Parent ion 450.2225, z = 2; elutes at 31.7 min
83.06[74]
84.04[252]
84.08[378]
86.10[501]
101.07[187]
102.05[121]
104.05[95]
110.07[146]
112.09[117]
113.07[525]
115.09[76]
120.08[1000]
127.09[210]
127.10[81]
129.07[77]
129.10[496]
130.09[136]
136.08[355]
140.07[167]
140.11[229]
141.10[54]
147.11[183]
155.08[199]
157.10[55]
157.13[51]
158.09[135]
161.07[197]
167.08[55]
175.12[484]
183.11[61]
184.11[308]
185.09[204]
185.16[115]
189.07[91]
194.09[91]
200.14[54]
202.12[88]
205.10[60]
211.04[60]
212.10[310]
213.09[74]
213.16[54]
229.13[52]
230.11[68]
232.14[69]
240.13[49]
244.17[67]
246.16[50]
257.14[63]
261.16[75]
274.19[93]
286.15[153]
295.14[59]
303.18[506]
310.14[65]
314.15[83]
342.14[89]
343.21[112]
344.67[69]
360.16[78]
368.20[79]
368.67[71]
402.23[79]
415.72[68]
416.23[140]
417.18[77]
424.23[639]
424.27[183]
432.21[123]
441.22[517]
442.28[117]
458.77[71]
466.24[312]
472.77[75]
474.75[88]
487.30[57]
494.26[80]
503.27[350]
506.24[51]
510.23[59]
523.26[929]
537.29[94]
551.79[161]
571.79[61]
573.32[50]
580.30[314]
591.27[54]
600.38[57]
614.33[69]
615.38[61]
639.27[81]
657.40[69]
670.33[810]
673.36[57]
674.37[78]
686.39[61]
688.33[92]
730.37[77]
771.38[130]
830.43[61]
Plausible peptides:
- QTFGYGAR - 99%
Modifications: none; Cleavages seen: 7 of 7; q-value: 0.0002; Species: Homo sapiens; Neutral mass: 898.430 Da
Assignments:
84.04,imm(Q-NH3)
101.07,a1
112.09,imm(R-NH3)
120.08,imm(F)
136.08,imm(Y)
158.09,y1-NH3
175.12,y1
202.12,a2
212.10,b2-H2O
213.09,b2-NH3
229.13,y2-NH3
230.11,b2
246.16,y2
286.15,y3-NH3
303.18,y3
360.16,b3-NH3
417.18,b4-NH3
441.22,p-H2O(2+)
466.24,y4
506.24,y5-NH3
523.26,y5
670.33,y6
771.38,y7

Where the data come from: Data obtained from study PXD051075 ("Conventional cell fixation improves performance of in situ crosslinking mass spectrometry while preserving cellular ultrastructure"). Species in the dataset: Escherichia coli and Homo sapiens. Digestion: trypsin. Fragmentation was carried out by HCD, with Orbitrap Eclipse as the instrument.